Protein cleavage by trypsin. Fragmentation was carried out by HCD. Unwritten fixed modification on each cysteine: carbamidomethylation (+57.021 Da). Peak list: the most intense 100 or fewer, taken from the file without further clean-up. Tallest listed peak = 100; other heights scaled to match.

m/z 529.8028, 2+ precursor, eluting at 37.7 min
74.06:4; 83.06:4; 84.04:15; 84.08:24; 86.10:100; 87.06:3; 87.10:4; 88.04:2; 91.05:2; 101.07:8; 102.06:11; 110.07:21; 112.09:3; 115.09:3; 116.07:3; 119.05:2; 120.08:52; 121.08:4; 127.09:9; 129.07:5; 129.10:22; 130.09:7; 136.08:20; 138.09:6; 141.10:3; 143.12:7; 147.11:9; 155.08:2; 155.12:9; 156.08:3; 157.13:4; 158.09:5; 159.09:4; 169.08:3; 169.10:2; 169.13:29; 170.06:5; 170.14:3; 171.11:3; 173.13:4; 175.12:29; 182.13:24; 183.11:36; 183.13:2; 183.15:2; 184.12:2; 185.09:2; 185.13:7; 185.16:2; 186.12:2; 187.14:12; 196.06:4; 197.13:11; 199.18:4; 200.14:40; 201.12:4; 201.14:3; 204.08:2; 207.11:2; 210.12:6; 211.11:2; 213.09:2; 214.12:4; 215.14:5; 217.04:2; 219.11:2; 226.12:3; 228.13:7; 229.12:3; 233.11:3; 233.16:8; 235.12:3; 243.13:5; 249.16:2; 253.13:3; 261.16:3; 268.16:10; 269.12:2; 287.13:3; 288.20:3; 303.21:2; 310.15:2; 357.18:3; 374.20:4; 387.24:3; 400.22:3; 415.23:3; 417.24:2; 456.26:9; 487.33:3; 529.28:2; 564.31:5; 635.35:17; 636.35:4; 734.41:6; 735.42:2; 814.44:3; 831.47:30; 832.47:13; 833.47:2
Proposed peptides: {"QVPVAFLER": "near certain, 99%"}
Modified residues: none | Elemental formula: C49H79N13O13 | Calculated monoisotopic mass: 1057.5920 Da | Mass error: -0.9 ppm | Explained intensity: 57% | Neutral mass: 1057.591 Da
Peak labels: 86.10 (imm(L/I)), 120.08 (imm(F)), 200.14 (a2), 831.47 (y7), 169.13 (VP-CO internal), 175.12 (y1), 635.35 (y5), 84.04 (imm(E-H2O)), 832.47 (y7 M+1), 102.06 (imm(E)), 197.13 (VP internal), 268.16 (PVA internal), 101.07 (a1), 233.16 (FL-CO internal), 143.12 (VA-CO internal), 228.13 (b2), 210.12 (b2-H2O), 734.41 (y6), 215.14 (LE-CO internal), 564.31 (y4), 243.13 (LE internal), 158.09 (y1-NH3), 87.10 (imm(L/I) M+1), 636.35 (y5 M+1), 121.08 (imm(F) M+1), 112.09 (imm(R-NH3)), 415.23 (PVAF internal), 171.11 (VA internal), 261.16 (FL internal), 170.14 (VP-CO internal M+1), 287.13 (y2-NH3), 814.44 (y7-NH3), 400.22 (y3-NH3), 201.14 (a2 M+1), 833.47 (y7 M+2), 219.11 (AF internal), 735.42 (y6 M+1), 417.24 (y3), 211.11 (b2-NH3)